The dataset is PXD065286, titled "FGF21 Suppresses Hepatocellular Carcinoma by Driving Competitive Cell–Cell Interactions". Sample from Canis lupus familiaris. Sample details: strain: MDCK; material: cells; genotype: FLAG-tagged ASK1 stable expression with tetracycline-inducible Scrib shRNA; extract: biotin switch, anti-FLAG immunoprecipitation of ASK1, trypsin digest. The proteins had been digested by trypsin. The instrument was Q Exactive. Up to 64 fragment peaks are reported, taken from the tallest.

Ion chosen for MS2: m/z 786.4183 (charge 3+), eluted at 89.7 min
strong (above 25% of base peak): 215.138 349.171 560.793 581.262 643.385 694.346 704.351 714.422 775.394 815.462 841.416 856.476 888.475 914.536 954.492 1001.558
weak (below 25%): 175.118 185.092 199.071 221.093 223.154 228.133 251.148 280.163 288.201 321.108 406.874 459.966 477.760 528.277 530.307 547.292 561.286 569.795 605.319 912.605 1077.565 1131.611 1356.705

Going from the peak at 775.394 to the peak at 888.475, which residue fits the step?
It works out to 113.081, which fits leucine or isoleucine (L/I) (residue mass 113.084).

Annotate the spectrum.
y3 +SDK: 349.171
y6 +QQV: 704.351
y7 +A: 775.394
y8 +I: 888.475
y9 +I: 1001.558
b2 +HI: 251.148
b5 +TDN: 581.262
b6 +I: 694.346
b7 +F: 841.416
b8 +L: 954.492
b8++: 477.760
b9++ +T: 528.277
b12 +TAE: 1356.705
b10-H2O++: 569.795
b11-H2O++: 605.319
a2: 223.154
internal IT: 215.138
internal NI: 228.133

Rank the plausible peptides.
HITDNIFLTTAEIIAQQVSDK, very high, 99%